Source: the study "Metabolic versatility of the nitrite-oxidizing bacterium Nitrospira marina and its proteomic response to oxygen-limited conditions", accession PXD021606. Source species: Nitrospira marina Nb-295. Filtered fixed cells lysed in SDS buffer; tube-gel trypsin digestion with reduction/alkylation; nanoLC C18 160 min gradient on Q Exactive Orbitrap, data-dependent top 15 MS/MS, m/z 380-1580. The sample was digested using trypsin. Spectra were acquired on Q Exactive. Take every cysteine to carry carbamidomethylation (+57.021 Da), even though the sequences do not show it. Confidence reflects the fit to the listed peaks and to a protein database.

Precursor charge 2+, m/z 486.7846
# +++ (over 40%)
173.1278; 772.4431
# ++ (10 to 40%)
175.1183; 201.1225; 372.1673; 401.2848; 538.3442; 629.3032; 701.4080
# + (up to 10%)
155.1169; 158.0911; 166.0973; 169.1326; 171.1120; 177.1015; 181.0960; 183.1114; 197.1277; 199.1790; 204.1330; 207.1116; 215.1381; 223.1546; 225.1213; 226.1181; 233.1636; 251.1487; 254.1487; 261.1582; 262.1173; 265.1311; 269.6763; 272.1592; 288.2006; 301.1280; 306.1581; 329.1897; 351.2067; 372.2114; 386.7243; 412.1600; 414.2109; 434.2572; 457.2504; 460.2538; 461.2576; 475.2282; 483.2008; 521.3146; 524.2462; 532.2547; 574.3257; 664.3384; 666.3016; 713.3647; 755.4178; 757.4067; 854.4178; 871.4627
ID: TVAYHLLR
Posterior probability: 99%
PTMs: none | Molecular formula: C45H73N13O11 | Mass error: -0.6 ppm | Cleavages seen: 6 of 7 | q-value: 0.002
Ions assigned: 158.0911 is y1-NH3 | 171.1120 is internal VA | 173.1278 is a2 | 175.1183 is y1 | 183.1114 is b2-H2O | 201.1225 is b2 | 223.1546 is internal HL-CO | 251.1487 is internal HL | 254.1487 is b3-H2O | 269.6763 is y4²⁺ | 272.1592 is b3 | 288.2006 is y2 | 301.1280 is internal YH | 351.2067 is y5²⁺ | 372.1673 is internal AYH | 386.7243 is y6²⁺ | 401.2848 is y3 | 414.2109 is internal YHL | 521.3146 is y4-NH3 | 538.3442 is y4 | 701.4080 is y5 | 755.4178 is y6-NH3 | 772.4431 is y6